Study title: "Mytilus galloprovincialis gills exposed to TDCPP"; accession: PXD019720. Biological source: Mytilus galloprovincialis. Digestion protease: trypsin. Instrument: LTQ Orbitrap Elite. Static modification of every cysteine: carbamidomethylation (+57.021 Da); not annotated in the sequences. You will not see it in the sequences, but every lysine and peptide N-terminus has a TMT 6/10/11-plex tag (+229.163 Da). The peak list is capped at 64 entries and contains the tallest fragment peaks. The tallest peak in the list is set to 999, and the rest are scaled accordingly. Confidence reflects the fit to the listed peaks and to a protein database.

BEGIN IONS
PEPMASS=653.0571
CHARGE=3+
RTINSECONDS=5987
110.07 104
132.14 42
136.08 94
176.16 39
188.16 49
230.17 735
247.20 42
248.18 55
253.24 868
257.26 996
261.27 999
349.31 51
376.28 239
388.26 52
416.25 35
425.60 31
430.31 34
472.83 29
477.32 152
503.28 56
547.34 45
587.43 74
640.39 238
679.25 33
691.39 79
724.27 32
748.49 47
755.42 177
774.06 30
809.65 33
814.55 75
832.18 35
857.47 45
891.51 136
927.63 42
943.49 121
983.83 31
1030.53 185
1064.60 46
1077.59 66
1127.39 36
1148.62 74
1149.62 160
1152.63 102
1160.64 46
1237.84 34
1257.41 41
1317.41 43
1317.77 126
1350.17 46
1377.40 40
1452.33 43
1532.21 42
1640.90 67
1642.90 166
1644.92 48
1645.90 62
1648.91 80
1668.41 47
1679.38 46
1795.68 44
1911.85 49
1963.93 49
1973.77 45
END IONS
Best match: KLNLSSTDYTK [99%]
Mods: only the fixed ones; Formula: C79[13C]12H152N17[15N]3O26; Explained intensity: 29%; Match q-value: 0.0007; Species: Mytilus galloprovincialis; Observed mass: 1956.149 Da
Peak assignments: 136.08 Y immonium, 230.17 tag ion, 376.28 y1+, 477.32 y2+, 587.43 b1+, 640.39 y3+, 755.42 y4+, 814.55 b3+, 927.63 b4+, 943.49 y6+, 1030.53 y7+, 1317.77 b8+